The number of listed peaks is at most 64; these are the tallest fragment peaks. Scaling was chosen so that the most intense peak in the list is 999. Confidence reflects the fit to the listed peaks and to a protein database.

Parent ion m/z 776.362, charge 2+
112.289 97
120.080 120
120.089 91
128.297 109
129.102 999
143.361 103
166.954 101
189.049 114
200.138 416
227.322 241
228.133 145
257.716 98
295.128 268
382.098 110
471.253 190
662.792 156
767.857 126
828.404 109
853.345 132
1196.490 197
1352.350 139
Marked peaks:
295.128,y2
853.345,y7
1196.490,y10
662.792,y11^2
228.133,b2
471.253,b4
828.404,b7
200.138,a2
120.080,imm F
Peptide: NLKDVEEGDEKFE [0.99]
Monoisotopic mass: 1550.7100 Da; Explained intensity: 43%; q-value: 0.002; Species: Homo sapiens

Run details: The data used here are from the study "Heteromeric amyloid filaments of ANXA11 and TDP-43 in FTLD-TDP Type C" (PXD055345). The sample was sourced from Homo sapiens. Recorded for this sample: material: prefrontal cortex, sarkosyl-insoluble filament extract; clinical group: FTLD-TDP type C; extract: sarkosyl-insoluble, chymotrypsin digest; fraction: 5. Proteins were digested with chymotrypsin. The peptide ions were fragmented by HCD; the mass spectrometer was Q Exactive Plus.